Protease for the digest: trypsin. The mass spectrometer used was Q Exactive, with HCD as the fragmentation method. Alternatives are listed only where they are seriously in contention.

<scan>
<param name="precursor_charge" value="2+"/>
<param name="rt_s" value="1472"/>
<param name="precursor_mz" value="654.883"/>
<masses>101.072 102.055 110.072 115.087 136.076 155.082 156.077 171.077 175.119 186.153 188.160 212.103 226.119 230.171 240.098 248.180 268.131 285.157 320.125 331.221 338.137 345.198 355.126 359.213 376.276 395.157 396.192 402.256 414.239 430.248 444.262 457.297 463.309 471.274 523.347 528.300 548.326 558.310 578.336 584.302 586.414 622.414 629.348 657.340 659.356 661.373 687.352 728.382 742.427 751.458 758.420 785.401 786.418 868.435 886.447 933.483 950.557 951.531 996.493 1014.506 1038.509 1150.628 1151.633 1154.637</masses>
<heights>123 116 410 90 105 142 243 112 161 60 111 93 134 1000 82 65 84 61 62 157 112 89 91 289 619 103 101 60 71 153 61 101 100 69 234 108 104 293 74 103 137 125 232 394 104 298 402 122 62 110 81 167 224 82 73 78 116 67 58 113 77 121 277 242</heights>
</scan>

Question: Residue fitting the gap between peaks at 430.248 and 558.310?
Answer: Gap of 128.062 observed, consistent with residue mass 128.059 for glutamine (Q).

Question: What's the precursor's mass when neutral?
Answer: Mass (neutral) 1307.751 Da, computed as (m/z − 1.00728) × 2.

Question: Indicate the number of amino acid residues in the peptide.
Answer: Residues: 7.

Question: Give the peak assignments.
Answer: 230.171 -> intact tag, 376.276 -> y1+, 687.352 -> b4+, 558.310 -> b3+, 359.213 -> b1+, 523.347 -> y2+, 786.418 -> b5+, 331.221 -> a1+, 430.248 -> b2+, 622.414 -> y3+, 101.072 -> immonium Q, 102.055 -> immonium E, 950.557 -> y6+, 751.458 -> y4+, 659.356 -> a4+, 933.483 -> b6+, 402.256 -> a2+

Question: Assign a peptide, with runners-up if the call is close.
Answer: (tmt)-EAQEVFK(tmt) [99%]

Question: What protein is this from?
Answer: Apolipoprotein B-100 (APOB, P04114), residues 4279 to 4285.

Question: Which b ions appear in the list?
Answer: b1, b2, b3, b4, b5 and b6.